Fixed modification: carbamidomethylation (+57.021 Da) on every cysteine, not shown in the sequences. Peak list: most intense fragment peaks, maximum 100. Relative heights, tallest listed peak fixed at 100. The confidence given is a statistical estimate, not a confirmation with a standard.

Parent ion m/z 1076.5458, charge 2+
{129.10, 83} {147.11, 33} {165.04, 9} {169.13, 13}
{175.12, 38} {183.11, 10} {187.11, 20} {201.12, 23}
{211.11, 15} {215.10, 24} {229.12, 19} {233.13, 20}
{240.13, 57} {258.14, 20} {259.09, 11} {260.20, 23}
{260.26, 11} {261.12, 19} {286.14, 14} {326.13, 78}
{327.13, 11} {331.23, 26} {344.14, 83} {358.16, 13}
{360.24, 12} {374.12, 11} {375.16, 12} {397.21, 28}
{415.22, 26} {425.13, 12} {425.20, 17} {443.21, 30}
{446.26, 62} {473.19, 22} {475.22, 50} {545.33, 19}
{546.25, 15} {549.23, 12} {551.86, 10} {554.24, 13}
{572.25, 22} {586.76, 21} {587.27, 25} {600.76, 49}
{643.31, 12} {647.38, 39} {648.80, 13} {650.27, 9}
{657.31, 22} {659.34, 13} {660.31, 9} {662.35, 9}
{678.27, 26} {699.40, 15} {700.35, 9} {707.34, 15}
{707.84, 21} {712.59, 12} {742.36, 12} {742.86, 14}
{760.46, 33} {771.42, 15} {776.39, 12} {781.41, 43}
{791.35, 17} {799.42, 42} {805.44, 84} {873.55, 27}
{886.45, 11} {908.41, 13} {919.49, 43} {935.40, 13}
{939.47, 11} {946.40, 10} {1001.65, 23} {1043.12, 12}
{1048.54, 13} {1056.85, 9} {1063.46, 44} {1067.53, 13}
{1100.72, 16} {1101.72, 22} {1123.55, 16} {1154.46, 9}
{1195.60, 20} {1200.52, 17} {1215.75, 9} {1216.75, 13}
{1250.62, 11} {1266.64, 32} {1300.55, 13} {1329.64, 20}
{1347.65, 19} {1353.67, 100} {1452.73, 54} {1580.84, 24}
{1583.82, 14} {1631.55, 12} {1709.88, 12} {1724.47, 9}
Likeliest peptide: EVDVEKVSAFENPYVDAIK
Match confidence: 99%
Mods: none
Intensity explained: 60%
Bond coverage: 16 of 18
Protein match: Guanine nucleotide-binding protein G(q) subunit alpha (GNAQ, P50148)
Residues: 115-133
Species: Homo sapiens
Neutral mass: 2151.077 Da
Residues whose order the peaks leave open: E1-V2, P13-Y14
Fragment ions:
y1-H2O	129.10
y1	147.11
internal VS	187.11
a2	201.12
b2-H2O	211.11
internal VD	215.10
b2	229.12
internal PY-CO	233.13
internal EK-H2O	240.13
internal EK	258.14
y2	260.20
internal PY	261.12
internal VDA	286.14
b3-H2O	326.13
y3	331.23
b3	344.14
internal NPY	375.16
a4	415.22
b4-H2O	425.20
b4	443.21
y4	446.26
internal PYVD	475.22
y5	545.33
internal PYVDA	546.25
b5-H2O	554.24
b5	572.25
internal PYVDAI	659.34
b6	700.35
a7	771.42
b7-H2O	781.41
b7	799.42
y7	805.44
b8	886.45
y8	919.49
b9-H2O	939.47
y9	1048.54
p-H2O^2	1067.53
y10	1195.60
y11	1266.64
b12-H2O	1329.64
b12	1347.65
y12	1353.67
y13	1452.73
y14	1580.84
y15	1709.88

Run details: Source species: Homo sapiens. Sample conditions: clinical group: histologically normal; time: fetal; material: ovary; extract: basic reversed-phase peptide fractionation; method: basic reversed-phase fractionation, LTQ Orbitrap Elite; fraction: 07. The proteins underwent trypsin digestion. Fragmentation | HCD.